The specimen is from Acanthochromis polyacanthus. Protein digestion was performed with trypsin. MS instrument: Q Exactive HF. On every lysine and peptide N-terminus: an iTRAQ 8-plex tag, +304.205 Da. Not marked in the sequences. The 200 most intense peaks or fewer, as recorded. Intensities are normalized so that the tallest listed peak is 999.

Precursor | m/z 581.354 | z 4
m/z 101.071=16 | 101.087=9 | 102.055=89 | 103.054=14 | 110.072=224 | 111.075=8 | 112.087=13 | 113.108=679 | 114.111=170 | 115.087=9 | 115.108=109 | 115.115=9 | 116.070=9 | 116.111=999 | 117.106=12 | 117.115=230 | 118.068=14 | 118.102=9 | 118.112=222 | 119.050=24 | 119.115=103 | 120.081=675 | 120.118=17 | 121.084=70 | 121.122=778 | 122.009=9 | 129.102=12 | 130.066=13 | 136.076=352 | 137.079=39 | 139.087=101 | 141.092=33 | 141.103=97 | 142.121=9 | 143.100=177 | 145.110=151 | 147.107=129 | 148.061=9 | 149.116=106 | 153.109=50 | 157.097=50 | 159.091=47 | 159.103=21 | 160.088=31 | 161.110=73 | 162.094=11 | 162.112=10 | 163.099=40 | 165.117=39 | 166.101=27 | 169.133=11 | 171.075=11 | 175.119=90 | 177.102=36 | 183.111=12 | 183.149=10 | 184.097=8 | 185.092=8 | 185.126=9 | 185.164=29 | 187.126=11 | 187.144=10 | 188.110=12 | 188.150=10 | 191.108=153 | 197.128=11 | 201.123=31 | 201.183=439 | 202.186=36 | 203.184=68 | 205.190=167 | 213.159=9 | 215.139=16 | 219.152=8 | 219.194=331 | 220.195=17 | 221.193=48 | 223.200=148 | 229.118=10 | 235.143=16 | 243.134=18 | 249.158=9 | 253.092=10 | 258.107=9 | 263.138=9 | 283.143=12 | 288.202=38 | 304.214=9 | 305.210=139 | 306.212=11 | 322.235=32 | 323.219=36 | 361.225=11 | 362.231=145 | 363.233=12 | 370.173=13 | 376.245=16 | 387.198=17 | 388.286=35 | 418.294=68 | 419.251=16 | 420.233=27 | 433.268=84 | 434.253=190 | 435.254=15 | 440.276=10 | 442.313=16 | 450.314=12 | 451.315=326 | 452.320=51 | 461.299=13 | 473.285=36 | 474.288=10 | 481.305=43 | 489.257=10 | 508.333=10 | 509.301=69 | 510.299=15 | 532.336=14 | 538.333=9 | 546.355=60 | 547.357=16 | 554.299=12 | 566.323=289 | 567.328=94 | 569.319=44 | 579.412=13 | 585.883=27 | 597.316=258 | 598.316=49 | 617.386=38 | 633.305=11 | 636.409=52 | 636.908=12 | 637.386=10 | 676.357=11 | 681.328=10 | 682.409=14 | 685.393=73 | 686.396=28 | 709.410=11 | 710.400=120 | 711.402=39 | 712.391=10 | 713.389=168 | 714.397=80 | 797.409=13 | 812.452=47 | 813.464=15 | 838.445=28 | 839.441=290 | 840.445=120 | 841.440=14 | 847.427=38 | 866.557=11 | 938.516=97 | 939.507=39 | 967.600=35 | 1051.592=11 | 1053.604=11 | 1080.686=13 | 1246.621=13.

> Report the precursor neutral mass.
2321.387 Da, which is the difference m/z − 1.00728 multiplied by 4.

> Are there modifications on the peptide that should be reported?
Nope.

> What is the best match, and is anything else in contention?
EYIEVITSSIKK
Chance of being right: 0.99
Other contenders: none in contention

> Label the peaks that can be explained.
102.055 → imm. E
113.108 → tag reporter
114.111 → tag reporter
115.108 → tag reporter
115.115 → tag reporter
116.111 → tag reporter
117.106 → tag reporter
117.115 → tag reporter
118.102 → tag reporter
118.112 → tag reporter
119.115 → tag reporter
120.118 → tag reporter
121.122 → tag reporter
136.076 → imm. Y
137.079 → imm. Y+i
305.210 → tag ion
306.212 → tag ion+i
434.253 → b1
435.254 → b1+i
442.313 → y2(2+)
451.315 → y1
452.320 → y1+i
538.333 → y9(3+)
569.319 → a2
585.883 → y5(2+)
597.316 → b2
598.316 → b2+i
636.409 → y6(2+)
636.908 → y6(2+)+i
682.409 → a3
710.400 → b3
711.402 → b3+i
839.441 → b4
840.445 → b4+i
938.516 → b5
1051.592 → b6